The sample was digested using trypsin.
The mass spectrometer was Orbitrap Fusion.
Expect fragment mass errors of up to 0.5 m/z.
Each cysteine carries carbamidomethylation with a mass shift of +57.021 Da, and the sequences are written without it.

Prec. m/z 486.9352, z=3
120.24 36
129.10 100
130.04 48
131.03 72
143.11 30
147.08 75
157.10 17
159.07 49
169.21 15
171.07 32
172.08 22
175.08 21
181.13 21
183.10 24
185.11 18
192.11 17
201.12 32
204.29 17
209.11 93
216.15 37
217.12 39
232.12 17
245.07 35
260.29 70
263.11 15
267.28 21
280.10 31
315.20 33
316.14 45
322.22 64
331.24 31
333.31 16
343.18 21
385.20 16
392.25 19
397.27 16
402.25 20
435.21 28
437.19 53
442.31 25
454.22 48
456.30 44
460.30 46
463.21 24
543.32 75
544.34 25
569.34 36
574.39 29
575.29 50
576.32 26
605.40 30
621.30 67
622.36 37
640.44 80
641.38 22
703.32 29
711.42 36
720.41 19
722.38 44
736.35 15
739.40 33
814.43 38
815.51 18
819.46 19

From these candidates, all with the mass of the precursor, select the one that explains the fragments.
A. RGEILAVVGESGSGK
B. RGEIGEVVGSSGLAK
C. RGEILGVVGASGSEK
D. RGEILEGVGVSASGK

Pick A, RGEILAVVGESGSGK. The b and y ion matches total 13 for A, 6 for B, 5 for C and 8 for D.

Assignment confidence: secure, 99%
Ions assigned:
129.10: a1 or y1-H2O
640.44: b6
147.08: y1
621.30: y7
456.30: b4
569.34: b5
315.20: a3
739.40: b7
703.32: y8-NH3
435.21: y5
641.38: b6 M+1
343.18: b3
720.41: y8
819.46: y9
204.29: y2